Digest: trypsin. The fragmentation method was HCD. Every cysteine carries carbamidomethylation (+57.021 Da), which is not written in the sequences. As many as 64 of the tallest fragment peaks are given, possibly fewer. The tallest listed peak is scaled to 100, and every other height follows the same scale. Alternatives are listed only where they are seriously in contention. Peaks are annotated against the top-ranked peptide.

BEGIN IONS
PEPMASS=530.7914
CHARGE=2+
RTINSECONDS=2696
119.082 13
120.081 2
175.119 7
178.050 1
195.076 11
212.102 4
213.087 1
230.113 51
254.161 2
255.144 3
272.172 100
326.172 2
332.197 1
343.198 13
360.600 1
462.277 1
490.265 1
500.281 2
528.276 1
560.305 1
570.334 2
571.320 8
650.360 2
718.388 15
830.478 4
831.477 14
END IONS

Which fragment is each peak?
{"y1 +R": 175.119, "y2 +P": 272.172, "y4 +LN[Deamidated]": 500.281, "y5 +A": 571.320, "y6 +F": 718.388, "y7 +L": 831.477, "b2 +TQ": 230.113, "b3 +L": 343.198, "b4 +F": 490.265, "y2-H2O": 254.161, "y2-NH3": 255.144, "b2-H2O": 212.102, "b2-NH3": 213.087, "b3-NH3": 326.172, "int. LFA": 332.197, "imm(F)": 120.081}

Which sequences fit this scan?
TQLFALN[Deamidated]PR
Match confidence: high, 99%
Close rivals: none close

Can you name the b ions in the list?
b2, b3 and b4.

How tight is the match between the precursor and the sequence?
Theoretical m/z = 530.7929, thus error = -2.9 ppm.

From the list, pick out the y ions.
y1, y2, y4, y5, y6 and y7.